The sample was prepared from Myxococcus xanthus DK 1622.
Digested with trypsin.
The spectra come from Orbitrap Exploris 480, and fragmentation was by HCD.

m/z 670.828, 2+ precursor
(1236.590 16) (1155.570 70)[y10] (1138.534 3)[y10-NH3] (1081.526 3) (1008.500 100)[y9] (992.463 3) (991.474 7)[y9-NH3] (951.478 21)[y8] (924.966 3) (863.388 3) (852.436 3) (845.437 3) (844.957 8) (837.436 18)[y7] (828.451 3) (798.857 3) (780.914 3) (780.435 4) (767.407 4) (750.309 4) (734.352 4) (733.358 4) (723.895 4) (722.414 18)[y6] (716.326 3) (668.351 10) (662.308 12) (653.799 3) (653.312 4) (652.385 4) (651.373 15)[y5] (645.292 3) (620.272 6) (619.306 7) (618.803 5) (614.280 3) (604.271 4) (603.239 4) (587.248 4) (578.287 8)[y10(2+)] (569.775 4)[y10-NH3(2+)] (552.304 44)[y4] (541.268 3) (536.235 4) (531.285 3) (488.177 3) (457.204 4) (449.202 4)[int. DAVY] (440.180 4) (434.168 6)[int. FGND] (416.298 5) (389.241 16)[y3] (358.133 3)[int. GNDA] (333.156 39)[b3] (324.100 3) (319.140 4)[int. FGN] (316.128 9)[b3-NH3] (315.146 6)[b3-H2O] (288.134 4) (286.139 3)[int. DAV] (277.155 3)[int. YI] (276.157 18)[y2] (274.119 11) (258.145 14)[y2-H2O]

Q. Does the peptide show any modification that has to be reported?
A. No modifications to list.

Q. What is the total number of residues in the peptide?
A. Its length is 12 residues.

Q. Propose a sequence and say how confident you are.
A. NAFGNDAVYIEK [99%]

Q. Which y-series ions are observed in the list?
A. y2, y3, y4, y5, y6, y7, y8, y9 and y10.

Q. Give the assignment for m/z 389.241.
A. m/z 389.241 = y3; the last 3 residues (IEK), charge 1+.